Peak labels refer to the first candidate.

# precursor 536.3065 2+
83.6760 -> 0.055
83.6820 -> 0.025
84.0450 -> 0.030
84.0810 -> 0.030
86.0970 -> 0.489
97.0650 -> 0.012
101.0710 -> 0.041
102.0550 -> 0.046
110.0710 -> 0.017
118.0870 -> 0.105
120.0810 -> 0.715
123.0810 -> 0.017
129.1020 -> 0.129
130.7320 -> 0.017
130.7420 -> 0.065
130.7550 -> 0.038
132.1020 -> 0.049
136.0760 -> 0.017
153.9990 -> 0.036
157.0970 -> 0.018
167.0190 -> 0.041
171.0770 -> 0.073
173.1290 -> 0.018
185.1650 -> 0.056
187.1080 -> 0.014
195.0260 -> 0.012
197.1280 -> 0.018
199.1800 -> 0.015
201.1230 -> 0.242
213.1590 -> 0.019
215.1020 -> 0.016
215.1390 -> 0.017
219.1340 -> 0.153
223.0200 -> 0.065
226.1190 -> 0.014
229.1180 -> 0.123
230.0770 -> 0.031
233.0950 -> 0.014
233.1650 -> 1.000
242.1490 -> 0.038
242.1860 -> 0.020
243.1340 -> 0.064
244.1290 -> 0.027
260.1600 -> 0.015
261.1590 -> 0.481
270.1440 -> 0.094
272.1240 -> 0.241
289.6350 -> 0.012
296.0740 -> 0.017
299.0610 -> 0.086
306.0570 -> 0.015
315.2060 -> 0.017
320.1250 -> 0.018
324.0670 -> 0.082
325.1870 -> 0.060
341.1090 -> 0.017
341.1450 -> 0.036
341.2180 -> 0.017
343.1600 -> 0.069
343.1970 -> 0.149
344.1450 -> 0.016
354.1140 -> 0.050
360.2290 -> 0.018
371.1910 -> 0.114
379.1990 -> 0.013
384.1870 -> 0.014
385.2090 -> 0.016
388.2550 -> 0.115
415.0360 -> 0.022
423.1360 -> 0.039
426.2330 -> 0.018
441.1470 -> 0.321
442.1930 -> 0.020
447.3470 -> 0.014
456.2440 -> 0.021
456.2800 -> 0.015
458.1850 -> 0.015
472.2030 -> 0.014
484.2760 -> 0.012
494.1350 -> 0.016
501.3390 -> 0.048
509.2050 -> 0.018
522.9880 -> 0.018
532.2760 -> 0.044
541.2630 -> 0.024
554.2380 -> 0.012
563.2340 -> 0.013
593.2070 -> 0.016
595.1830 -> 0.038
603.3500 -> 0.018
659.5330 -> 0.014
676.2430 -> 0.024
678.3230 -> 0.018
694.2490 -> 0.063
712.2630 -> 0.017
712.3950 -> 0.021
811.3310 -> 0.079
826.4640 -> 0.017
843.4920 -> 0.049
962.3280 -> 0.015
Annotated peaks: y1+ 132.10, y2+ 260.16, y3+ 388.26, y4+ 501.34, y7+ 843.49, b2+ 229.12, b3+ 344.15, b4+ 458.19, y2-H2O+ 242.15, y2-NH3+ 243.13, y7-NH3+ 826.46, a2+ 201.12, E-H2O immonium 84.05, K-NH3 immonium 84.08, L/I immonium 86.10, Q immonium 101.07, E immonium 102.06
First choice: VEDNLIKQL
Match confidence: confident, 99%
Molecular formula: C47H82N12O16
Calculated monoisotopic mass: 1070.5972 Da
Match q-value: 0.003
Protein match: GPI ethanolamine phosphate transferase 3, catalytic subunit (PIGO, Q8TEQ8)
Species: Homo sapiens
Order taken from the database: V1-E2

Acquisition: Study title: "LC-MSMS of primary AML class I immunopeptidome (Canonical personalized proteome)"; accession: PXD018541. The biological material was derived from Homo sapiens. Conditions of this sample: material: leukemic blasts; clinical group: acute myeloid leukemia; extract: MHC class I peptides. Data were acquired on peptides that had not been treated with a protease. These spectra were measured on Q Exactive HF.